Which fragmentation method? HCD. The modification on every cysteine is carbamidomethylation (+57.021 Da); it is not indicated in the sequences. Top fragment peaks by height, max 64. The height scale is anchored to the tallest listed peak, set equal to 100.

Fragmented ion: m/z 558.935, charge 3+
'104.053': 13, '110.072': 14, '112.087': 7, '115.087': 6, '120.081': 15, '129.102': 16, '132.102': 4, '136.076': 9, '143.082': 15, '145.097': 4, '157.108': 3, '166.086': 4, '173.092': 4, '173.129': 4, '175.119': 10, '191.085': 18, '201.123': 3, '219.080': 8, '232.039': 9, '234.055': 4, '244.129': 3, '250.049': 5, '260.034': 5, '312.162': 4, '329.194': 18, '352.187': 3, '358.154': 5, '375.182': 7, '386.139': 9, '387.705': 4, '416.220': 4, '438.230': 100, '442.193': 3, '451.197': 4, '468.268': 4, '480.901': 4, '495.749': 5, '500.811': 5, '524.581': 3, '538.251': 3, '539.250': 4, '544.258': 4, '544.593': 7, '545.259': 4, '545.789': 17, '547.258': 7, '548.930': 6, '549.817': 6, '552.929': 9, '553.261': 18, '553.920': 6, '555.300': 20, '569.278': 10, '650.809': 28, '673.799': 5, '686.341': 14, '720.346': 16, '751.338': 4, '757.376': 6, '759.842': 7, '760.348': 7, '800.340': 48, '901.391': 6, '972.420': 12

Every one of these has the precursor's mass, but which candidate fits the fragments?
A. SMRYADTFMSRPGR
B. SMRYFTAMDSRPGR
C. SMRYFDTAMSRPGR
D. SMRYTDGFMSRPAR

Best fit: C
Tally of matched b and y ions: 10 for A, 9 for B, 15 for C and 6 for D.

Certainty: near certain, 99%
Assignments:
imm(M): 104.053
imm(R-NH3): 112.087
imm(F): 120.081
imm(Y): 136.076
int TA-CO: 145.097
y1-H2O: 157.108
int TA: 173.092
y1: 175.119
a2: 191.085
b2: 219.080
y3: 329.194
y6++: 352.187
b3-NH3: 358.154
b3: 375.182
y7++: 387.705
y8++: 438.230
b7-H2O++: 442.193
b7++: 451.197
y4-NH3: 468.268
y9++: 495.749
precursor-H2O+++: 552.929
precursor-NH3+++: 553.261
y5-NH3: 555.300
y10++: 569.278
y11++: 650.809
b11++: 673.799
y6-NH3: 686.341
y12-NH3++: 720.346
y7-NH3: 757.376
b6: 800.340
b7: 901.391
b8: 972.420